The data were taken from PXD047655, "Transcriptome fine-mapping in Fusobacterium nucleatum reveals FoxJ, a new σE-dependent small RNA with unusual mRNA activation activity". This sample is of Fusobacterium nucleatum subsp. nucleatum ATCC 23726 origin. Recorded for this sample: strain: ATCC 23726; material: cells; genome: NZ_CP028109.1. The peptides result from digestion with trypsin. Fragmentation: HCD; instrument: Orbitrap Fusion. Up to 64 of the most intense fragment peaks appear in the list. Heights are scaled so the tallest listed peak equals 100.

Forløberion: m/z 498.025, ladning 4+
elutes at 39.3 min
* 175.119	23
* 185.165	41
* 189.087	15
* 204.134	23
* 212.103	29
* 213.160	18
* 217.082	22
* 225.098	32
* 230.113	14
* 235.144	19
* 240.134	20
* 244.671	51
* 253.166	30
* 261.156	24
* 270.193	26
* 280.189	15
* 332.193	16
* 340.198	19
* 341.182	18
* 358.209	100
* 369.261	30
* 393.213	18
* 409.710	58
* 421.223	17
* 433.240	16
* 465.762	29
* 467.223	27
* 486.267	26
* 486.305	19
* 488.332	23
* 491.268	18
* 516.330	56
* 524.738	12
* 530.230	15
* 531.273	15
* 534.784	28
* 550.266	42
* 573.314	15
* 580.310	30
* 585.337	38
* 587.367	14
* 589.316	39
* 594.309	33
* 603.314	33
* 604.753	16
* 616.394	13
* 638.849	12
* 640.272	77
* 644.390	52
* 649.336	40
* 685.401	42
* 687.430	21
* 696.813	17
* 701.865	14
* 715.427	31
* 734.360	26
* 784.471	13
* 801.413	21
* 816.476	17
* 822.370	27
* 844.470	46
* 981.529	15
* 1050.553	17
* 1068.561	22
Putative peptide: LRVFAGAEHSHVAQKPNK (confident, 99%)
Modified residues: none | Calculated monoisotopic mass: 1988.0704 Da | Share of listed intensity explained: 50% | Bonds covered: 14 of 17 | Species: Fusobacterium nucleatum | Residues the ladder does not order: L1-R2, A13-Q14, N17-K18
Ions assigned: 212.103 is internal PN, 225.098 is internal HS, 235.144 is y_4-NH3²⁺, 253.166 is b_2-NH3, 261.156 is y_2, 270.193 is b_2, 340.198 is y_3-H2O, 341.182 is y_3-NH3, 358.209 is y_3, 369.261 is b_3, 486.305 is y_4, 488.332 is a_4, 491.268 is b_9²⁺, 516.330 is b_4, 534.784 is b_10²⁺, 573.314 is y_10²⁺, 587.367 is b_5, 594.309 is b_11-H2O²⁺, 603.314 is b_11²⁺, 616.394 is a_6, 644.390 is b_6, 685.401 is y_6, 687.430 is a_7, 701.865 is y_13²⁺, 715.427 is b_7, 784.471 is y_7, 816.476 is a_8, 844.470 is b_8, 981.529 is b_9, 1050.553 is b_10-H2O, 1068.561 is b_10